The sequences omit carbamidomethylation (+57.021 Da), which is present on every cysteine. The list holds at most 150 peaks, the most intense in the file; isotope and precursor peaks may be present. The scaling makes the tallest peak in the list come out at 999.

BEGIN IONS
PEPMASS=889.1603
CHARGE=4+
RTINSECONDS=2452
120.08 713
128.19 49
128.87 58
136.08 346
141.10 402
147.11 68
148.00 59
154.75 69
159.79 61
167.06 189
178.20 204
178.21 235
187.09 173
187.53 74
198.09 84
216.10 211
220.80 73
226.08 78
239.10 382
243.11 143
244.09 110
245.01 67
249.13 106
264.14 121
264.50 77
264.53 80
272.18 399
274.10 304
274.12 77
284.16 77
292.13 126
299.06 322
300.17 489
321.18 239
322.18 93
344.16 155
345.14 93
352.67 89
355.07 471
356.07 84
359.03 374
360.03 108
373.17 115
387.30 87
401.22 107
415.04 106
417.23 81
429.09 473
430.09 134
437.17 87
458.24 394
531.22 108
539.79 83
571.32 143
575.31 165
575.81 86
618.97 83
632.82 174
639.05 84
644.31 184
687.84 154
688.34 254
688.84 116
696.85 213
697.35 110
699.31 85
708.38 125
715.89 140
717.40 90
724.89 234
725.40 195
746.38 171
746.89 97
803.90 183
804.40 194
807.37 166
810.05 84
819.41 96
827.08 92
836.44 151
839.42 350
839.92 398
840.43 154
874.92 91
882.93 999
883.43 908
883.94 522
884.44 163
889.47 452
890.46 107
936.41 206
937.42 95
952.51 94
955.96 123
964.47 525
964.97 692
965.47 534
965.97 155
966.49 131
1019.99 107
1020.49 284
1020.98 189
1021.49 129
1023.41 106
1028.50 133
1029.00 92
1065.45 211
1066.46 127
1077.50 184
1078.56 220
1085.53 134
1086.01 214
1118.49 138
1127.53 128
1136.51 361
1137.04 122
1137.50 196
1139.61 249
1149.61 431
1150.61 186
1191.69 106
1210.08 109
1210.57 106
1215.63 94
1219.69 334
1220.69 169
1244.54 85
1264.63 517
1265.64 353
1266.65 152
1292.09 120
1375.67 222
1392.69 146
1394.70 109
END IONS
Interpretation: LWTDQYEEAFTNQYSADVQN[Deamidated]ALEQHLHSSK (prob. 99%)
PTMs: deamidation on N20
Theoretical neutral mass: 3552.6070 Da
Bond coverage: 23 of 29
From protein: Histone-lysine N-methyltransferase SETD5 (SETD5, Q9C0A6)
Assigned peaks:
imm(F): 120.08
imm(Y): 136.08
y1: 147.11
int. TN-H2O: 198.09
int. TN: 216.10
int. NQ: 243.11
int. DQ: 244.09
int. FT: 249.13
int. QY-CO: 264.14
a2: 272.18
int. SAD: 274.10
int. QY: 292.13
b2: 300.17
y3: 321.18
y3 iso1: 322.18
int. TNQ: 344.16
int. TDQ: 345.14
int. SADV: 373.17
b3: 401.22
int. YSAD: 437.17
y4: 458.24
int. WTDQ: 531.22
y9++: 539.79
y5: 571.32
y10++: 575.31
y10++ iso1: 575.81
y11++: 632.82
b5: 644.31
y12-H2O++: 687.84
y12-NH3++: 688.34
y12-NH3++ iso1: 688.84
y12++: 696.85
y12++ iso1: 697.35
y6: 708.38
y13++: 746.38
y13++ iso1: 746.89
y14++: 803.90
y14++ iso1: 804.40
b6: 807.37
y7-NH3: 819.41
y7: 836.44
y15++: 839.42
y15++ iso1: 839.92
y15++ iso2: 840.43
y16++: 882.93
y16++ iso1: 883.43
y16++ iso2: 883.94
y16++ iso3: 884.44
b7: 936.41
b7 iso1: 937.42
y17-NH3++: 955.96
y17++: 964.47
y17++ iso1: 964.97
y17++ iso2: 965.47
y17++ iso3: 965.97
y18-NH3++: 1019.99
y18++: 1028.50
y18++ iso1: 1029.00
b8: 1065.45
b8 iso1: 1066.46
y9: 1078.56
y19++: 1085.53
b9-H2O: 1118.49
y20-NH3++: 1127.53
b29+++: 1136.51
y10: 1149.61
y10 iso1: 1150.61
y11: 1264.63
y11 iso1: 1265.64
y12-NH3: 1375.67
y12: 1392.69

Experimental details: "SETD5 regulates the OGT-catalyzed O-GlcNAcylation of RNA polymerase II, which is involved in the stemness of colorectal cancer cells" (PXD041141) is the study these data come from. This sample is of Homo sapiens origin. Anti-FLAG immunoprecipitation of SETD5, SDS-PAGE band excision, in-gel tryptic digestion; nanoLC C18 on an Orbitrap Fusion Lumos with HCD and oxonium-ion-triggered EThcD, data-dependent acquisition. The sample was digested using trypsin. Run on Orbitrap Fusion Lumos, fragmented with HCD.